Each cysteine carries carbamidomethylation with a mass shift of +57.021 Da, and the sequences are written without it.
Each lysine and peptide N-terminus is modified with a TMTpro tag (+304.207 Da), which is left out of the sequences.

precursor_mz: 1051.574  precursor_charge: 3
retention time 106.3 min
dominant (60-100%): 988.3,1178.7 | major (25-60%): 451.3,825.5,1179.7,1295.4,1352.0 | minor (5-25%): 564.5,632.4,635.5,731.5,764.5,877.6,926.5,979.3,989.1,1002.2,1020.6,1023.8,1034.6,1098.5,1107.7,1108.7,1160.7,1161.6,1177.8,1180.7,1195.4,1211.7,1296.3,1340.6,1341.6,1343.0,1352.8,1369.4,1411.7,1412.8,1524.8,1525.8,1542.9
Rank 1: LTLVCESAPGPITMDLTGDLEALK
Chance of being right: 90%
Competing matches: none
Chemical formula: C126[13C]14H236N28[15N]4O44S2
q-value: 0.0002
Protein: Rho GDP-dissociation inhibitor 2 (ARHGDIB, P52566)
Location: 72-95
Order taken from the database: L1-L3, C5-E6, P9-I12, T13-L16, T17-D19
Peak annotations: 451.3: y1 | 564.5: y2 | 632.4: b3 | 635.5: y3 | 731.5: b4 | 764.5: y4 | 877.6: y5 | 979.3: y16-H2O++ | 988.3: y16++ | 1002.2: b16++ | 1020.6: b6 | 1023.8: y17++ | 1107.7: b7 | 1108.7: b7 iso1 | 1160.7: b8-H2O | 1161.6: b8-H2O iso1 | 1178.7: b8 | 1179.7: b8 iso1 | 1195.4: b20++ | 1211.7: y20++ | 1295.4: b22++ | 1343.0: b23-H2O++ | 1352.0: b23++ | 1411.7: b11-H2O | 1412.8: b11-H2O iso1 | 1524.8: b12-H2O | 1525.8: b12-H2O iso1 | 1542.9: b12

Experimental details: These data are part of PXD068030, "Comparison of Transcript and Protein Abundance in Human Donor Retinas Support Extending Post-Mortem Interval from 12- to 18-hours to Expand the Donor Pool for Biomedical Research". The material is from Homo sapiens. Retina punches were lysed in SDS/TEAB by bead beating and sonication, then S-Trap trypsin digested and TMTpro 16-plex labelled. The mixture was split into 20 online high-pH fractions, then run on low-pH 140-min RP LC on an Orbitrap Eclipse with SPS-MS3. Peptides were generated by digestion with trypsin. MS/MS on Orbitrap Eclipse, fragmentation by CID. MS2 resolution: low (0.5 m/z tolerance).